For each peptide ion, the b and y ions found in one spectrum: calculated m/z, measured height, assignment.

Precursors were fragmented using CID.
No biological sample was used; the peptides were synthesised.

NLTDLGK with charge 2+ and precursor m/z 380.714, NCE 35
204.134 [0.03] [y2]
228.134 [0.37] [b2]
317.218 [0.04] [y3]
323.692 [0.03] [y6(2+)]
329.182 [0.02] [b3]
432.245 [0.06] [y4]
444.209 [0.02] [b4]
533.293 [1.00] [y5]
646.377 [0.03] [y6]

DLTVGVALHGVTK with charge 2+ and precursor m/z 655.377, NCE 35
229.118 [0.06] [b2]
248.160 [0.07] [y2]
330.166 [0.12] [b3]
347.229 [0.02] [y3]
404.250 [0.20] [y4]
412.753 [0.04] [y8(2+)]
429.234 [0.02] [b4]
441.264 [0.08] [y9(2+)]
482.267 [0.01] [b10(2+)]
486.256 [0.06] [b5]
490.798 [0.22] [y10(2+)]
541.309 [0.72] [y5]
582.325 [0.01] [b12(2+)]
585.324 [0.04] [b6]
597.864 [0.18] [y12(2+)]
725.430 [0.55] [y7]
769.445 [0.03] [b8]
824.499 [0.18] [y8]
881.520 [1.00] [y9]
906.504 [0.12] [b9]
963.526 [0.04] [b10]
980.589 [0.21] [y10]
1062.594 [0.13] [b11]
1081.636 [0.08] [y11]
1163.642 [0.05] [b12]

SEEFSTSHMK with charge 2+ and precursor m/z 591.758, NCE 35
217.082 [0.37] [b2]
278.153 [0.12] [y2]
346.124 [0.39] [b3]
415.212 [0.11] [y3]
419.200 [0.03] [y7(2+)]
453.185 [0.01] [b8(2+)]
483.721 [0.44] [y8(2+)]
493.193 [0.11] [b4]
502.244 [0.23] [y4]
518.706 [0.09] [b9(2+)]
548.242 [0.11] [y9(2+)]
580.225 [0.05] [b5]
603.292 [0.21] [y5]
681.273 [0.02] [b6]
690.324 [1.00] [y6]
837.392 [0.83] [y7]
905.364 [0.21] [b8]
966.435 [0.74] [y8]
1036.404 [0.16] [b9]